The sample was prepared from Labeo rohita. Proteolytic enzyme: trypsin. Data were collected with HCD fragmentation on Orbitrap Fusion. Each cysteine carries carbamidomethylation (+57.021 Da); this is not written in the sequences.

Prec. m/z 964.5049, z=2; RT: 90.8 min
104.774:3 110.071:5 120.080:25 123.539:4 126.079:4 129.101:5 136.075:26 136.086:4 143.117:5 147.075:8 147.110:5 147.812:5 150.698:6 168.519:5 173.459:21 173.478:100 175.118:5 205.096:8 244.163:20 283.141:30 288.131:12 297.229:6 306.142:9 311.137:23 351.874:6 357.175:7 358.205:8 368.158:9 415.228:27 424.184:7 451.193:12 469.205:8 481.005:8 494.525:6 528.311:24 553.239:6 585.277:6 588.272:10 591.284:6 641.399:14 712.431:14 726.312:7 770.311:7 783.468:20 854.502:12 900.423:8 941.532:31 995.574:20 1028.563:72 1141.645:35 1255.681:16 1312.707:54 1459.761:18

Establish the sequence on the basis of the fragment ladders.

Converting the precursor at m/z 964.5049 (2+) to neutral mass gives 1926.995 Da.

y series | from C-terminus | start H2O + H+ (19.018):
y1 147.110: +128.092 = K
y2 244.163: +97.053 = P
y3 358.205: +114.042 = N
y4 415.228: +57.023 = G
y5 528.311: +113.083 = L/I
y6 641.399: +113.088 = L/I
y7 712.431: +71.032 = A
y8 783.468: +71.037 = A
y9 854.502: +71.034 = A
y10 941.532: +87.030 = S
y11 1028.563: +87.031 = S
y12 1141.645: +113.082 = L/I
y13 1255.681: +114.036 = N
y14 1312.707: +57.026 = G
y15 1459.761: +147.054 = F
Spacing between the final y ion and MH+: 468.24 = a stretch of undetermined residues

b series | from N-terminus | start H+ (1.007):
b2 311.137: +310.130 = possibly F + Y (order not shown)
b3 368.158: +57.021 = G
b4 469.205: +101.047 = T
b? 900.423: +431.218 = a stretch of undetermined residues

Putting the steps together: [gap 310.130]GTFGNLSSAAALLGNPK. This is not a full sequence. L stands for leucine or isoleucine, which have the same mass.

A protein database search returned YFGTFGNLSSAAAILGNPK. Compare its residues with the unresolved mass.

Gap 310.130 -> YF (310.132)
The peptide's calculated mass is 1926.984 Da.

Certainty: high, 90%
Assigned peaks: {"120.08": "imm(F)", "129.10": "y1-H2O", "136.08": "imm(Y)", "147.11": "y1", "205.10": "internal FG", "244.16": "y2", "283.14": "a2", "288.13": "internal FGT-H2O", "306.14": "internal FGT", "311.14": "b2", "358.21": "y3", "368.16": "b3", "415.23": "y4", "451.19": "b4-H2O", "469.21": "b4", "528.31": "y5", "641.40": "y6", "712.43": "y7", "770.31": "b7-NH3", "783.47": "y8", "854.50": "y9", "900.42": "b8", "941.53": "y10", "1028.56": "y11", "1141.65": "y12", "1255.68": "y13", "1312.71": "y14", "1459.76": "y15"}